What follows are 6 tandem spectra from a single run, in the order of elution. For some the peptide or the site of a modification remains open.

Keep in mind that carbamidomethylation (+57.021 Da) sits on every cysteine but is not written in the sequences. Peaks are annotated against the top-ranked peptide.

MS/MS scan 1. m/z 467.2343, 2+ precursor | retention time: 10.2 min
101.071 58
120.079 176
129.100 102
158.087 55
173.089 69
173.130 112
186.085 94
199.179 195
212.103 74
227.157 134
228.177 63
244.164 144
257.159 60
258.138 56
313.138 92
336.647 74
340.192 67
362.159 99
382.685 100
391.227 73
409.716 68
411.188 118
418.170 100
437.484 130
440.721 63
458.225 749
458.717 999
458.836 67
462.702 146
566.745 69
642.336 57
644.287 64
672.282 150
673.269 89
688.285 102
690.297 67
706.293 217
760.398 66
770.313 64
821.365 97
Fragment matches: {"y2+": 244.164, "y3+": 391.227, "b2+": 186.085, "b6+": 690.297, "b4-H2O+": 362.159, "b6-H2O+": 672.282, "b6-NH3+": 673.269, "b6-H2O++": 336.647, "b7-NH3+": 770.313, "a1+": 101.071, "p-H2O++": 458.225, "p-NH3++": 458.717, "imm F": 120.079}
Ranking:
1. QGGHYFPK (probable)
Bond coverage: 3 of 7
Source protein: Glycine amidinotransferase, mitochondrial (GATM, P50440)

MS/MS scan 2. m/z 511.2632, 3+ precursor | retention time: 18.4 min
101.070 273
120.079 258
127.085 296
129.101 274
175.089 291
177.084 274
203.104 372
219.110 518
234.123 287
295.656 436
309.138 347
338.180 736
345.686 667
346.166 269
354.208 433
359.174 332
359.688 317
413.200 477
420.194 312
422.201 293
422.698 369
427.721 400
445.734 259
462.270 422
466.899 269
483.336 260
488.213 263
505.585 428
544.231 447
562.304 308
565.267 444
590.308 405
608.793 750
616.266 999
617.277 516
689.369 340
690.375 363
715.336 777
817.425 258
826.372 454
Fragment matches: {"y2+": 338.180, "y4+": 616.266, "y5+": 715.336, "y6++": 422.201, "b6++": 295.656, "b7+": 689.369, "b8+": 817.425, "y6-NH3+": 826.372, "y6-H2O++": 413.200, "p-NH3+++": 505.585, "int(PHNA)": 420.194, "imm Q": 101.070}
Ranking:
1. VPHNAAVQVYDYR (probable)
Bond coverage: 5 of 12
Source protein: Major vault protein (MVP, Q14764)

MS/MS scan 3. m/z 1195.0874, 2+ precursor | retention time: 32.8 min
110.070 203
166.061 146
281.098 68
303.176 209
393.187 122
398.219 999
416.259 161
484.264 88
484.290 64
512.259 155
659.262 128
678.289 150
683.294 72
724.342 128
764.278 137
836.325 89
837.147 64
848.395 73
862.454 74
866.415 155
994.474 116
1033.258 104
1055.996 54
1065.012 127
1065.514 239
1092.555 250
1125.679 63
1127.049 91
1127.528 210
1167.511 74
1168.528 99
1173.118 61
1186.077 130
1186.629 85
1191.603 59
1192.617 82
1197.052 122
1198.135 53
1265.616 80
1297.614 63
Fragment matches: {"y2+": 303.176, "y3+": 416.259, "y10+": 1092.555, "y11+": 1191.603, "y20++": 1065.012, "b3+": 398.219, "b4+": 512.259, "b6+": 724.342, "b8+": 866.415, "b9+": 994.474, "b12+": 1297.614, "y20-H2O++": 1055.996, "b8-H2O+": 848.395, "a4+": 484.264, "p-H2O++": 1186.077, "imm H": 110.070, "y20++ 13C": 1065.514, "y11+ 13C": 1192.617}
Ranking:
1. FLHNPDAAQGFVGCALSSTIQR (probable)
Bond coverage: 10 of 21
Source protein: Methanethiol oxidase (SELENBP1, Q13228)

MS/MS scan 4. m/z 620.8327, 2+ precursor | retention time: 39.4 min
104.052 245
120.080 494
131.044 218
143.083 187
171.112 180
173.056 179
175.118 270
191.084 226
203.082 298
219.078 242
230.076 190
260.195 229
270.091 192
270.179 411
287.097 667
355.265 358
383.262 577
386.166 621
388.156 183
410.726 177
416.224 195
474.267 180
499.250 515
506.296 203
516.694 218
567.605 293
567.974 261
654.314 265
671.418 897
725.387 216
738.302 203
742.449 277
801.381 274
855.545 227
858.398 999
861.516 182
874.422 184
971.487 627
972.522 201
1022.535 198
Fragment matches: {"y6+": 654.314, "y7+": 801.381, "y8+": 858.398, "y9+": 971.487, "b2+": 171.112, "b3+": 270.179, "b4+": 383.262, "imm F": 120.080}
Ranking:
1. LGVLGFFSTGDK (probable)
Bond coverage: 5 of 11
Source protein: Cocaine esterase (CES2, O00748)

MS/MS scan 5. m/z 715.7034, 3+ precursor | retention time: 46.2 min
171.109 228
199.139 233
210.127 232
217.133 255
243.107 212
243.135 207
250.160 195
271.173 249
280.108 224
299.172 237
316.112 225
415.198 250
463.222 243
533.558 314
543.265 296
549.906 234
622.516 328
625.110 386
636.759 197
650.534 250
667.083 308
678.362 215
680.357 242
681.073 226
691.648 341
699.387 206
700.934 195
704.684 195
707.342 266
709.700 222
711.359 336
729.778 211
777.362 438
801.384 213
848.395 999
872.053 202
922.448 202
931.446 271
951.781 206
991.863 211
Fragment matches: {"y7+": 777.362, "y8+": 848.395, "y18++": 931.446, "y18-H2O++": 922.448, "p-H2O+++": 709.700}
Ranking:
1. LGIPMSVLMGANIASEVADEK (uncertain)

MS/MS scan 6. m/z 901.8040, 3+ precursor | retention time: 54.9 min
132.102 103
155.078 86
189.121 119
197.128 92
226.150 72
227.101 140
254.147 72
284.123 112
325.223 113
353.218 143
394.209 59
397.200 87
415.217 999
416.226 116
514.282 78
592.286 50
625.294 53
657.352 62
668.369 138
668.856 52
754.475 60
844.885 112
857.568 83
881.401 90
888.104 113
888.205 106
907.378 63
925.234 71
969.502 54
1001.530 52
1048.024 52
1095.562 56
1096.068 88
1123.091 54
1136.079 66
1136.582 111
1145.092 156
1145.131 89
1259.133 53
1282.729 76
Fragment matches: {"y1+": 132.102, "y2+": 189.121, "y4+": 415.217, "y5+": 514.282, "b2+": 155.078, "b3+": 254.147, "b4+": 353.218, "b7+": 668.369, "b21++": 1095.562, "b22++": 1145.092, "y4-H2O+": 397.200, "b22-H2O++": 1136.079, "a3+": 226.150, "a4+": 325.223, "int(PV)": 197.128, "int(PE)": 227.101, "int(PEG)": 284.123, "b21++ 13C": 1096.068, "b22-H2O++ 13C": 1136.582}
Ranking:
1. GPVVPAFALWDGELLTHSGLEVPEGL (probable)
Bond coverage: 8 of 25
Source protein: SPRY domain-containing protein 4 (SPRYD4, Q8WW59)

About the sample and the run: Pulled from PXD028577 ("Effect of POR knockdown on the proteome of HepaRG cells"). Organism: Homo sapiens. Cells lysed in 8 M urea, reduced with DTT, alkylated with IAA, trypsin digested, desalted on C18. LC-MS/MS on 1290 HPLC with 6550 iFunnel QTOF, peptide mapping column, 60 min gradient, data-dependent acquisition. Digestion: trypsin. Mass spectrometer used: 6550 iFunnel Q-TOF LC/MS.